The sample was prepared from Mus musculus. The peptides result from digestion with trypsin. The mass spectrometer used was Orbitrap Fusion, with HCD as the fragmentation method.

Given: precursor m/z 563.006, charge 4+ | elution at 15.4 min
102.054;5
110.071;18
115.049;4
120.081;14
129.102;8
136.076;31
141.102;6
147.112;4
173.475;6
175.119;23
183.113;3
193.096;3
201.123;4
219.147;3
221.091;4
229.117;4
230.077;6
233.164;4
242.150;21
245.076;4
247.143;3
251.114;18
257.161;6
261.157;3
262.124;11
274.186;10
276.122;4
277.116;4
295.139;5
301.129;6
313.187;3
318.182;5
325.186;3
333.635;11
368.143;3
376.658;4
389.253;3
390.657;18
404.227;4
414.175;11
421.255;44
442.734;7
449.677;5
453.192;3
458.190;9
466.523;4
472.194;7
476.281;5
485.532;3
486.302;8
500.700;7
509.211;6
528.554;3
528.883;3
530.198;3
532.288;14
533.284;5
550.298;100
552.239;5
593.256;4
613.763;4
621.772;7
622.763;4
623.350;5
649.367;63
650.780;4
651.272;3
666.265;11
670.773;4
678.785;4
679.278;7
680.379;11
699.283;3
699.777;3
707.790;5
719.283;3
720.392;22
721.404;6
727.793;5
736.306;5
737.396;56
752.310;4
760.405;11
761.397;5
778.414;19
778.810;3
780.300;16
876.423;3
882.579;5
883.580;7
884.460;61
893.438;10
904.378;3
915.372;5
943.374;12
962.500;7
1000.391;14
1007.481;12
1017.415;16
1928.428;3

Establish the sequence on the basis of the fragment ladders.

The precursor at m/z 563.006 with charge 4+ has a neutral mass of 2247.995 Da.

y-ion ladder, read starting at the C-terminus, from H2O plus a proton (19.018):
y1 175.119: +156.101 = R
y2 274.186: +99.067 = V
y3 421.255: +147.069 = F
y4 550.298: +129.043 = E
y5 649.367: +99.069 = V
y6 778.414: +129.047 = E
y7 893.438: +115.024 = D
y8 1007.481: +114.043 = N
From the final y ion to the full peptide (MH+): 1241.52 = unidentified residues

b series, read from the N-terminus, starting from a proton (1.007):
b2 251.114: +250.107 = a gap (could be S + Y, in either order)
b3 414.175: +163.061 = Y
b5 666.265: +252.090 = a gap (could be D + H, in either order)
b6 780.300: +114.035 = N
b7 943.374: +163.074 = Y
b8 1000.391: +57.017 = G

Given the precursor mass, the b ion at 1000.391 and the y ion at 1007.481 break bonds that are 242.14 apart: a gap (could be E + L/I, or K + N, in either order)

Partial sequence: <250.107>Y<252.090>NYG<242.14>NDEVEFVR.

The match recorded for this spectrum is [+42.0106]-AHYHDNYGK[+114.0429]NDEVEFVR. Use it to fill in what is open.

250.107 = [+42.0106]-AH (calculated 250.107)
252.090 = HD (calculated 252.086)
242.14 = K[+114.0429] (calculated 242.138)
Whole peptide: calculated 2247.993 Da, measured 2247.995.

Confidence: 0.99
Annotation:
- y4, 550.298
- y5, 649.367
- y3, 421.255
- Imm-Y, 136.076
- y1, 175.119
- y6, 778.414
- b2, 251.114
- b6++, 390.657
- Imm-H, 110.071
- b6, 780.300
- b8, 1000.391
- y4-H2O, 532.288
- Imm-F, 120.081
- y8, 1007.481
- b7, 943.374
- b5++, 333.635
- y6-H2O, 760.405
- b3, 414.175
- b5, 666.265
- y2, 274.186
- y7, 893.438
- internal NDEV, 458.190
- b9++, 621.772
- b8++, 500.700
- b7++, 472.194
- internal HY, 301.129
- internal DN, 230.077
- y2-NH3, 257.161
- Imm-E, 102.054
- b11++, 736.306
- a7, 915.372
- b11-NH3++, 727.793
- y3-NH3, 404.227
- internal EV-CO, 201.123
- b4++, 276.122
- a6, 752.310
- internal YG, 221.091
- internal EV, 229.117
- b10++, 678.785
- internal EF, 277.116
- internal DE, 245.076
- internal YG-CO, 193.096
- y5++, 325.186
- internal YHDN, 530.198
- internal FV-CO, 219.147
- internal FV, 247.143